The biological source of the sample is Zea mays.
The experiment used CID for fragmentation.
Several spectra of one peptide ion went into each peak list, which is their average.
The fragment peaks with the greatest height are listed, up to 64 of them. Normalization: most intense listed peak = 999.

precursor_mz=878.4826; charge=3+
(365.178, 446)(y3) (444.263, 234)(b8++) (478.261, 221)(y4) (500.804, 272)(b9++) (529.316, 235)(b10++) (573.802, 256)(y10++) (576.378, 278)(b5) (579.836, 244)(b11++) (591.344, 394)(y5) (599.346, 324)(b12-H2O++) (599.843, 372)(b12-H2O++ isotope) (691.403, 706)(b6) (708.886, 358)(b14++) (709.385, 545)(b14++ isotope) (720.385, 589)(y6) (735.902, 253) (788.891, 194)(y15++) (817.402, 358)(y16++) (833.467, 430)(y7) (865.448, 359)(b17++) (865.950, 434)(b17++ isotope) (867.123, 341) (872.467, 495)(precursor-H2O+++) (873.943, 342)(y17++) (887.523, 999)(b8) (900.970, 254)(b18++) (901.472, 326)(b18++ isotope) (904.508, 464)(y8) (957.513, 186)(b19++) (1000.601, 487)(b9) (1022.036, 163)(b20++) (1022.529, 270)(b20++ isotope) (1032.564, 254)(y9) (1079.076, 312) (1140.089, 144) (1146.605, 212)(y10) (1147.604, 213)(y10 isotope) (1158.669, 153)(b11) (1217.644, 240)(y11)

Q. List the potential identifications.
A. {"HVLLLDPVLGTGNSANQAIELLMSK": "near certain"}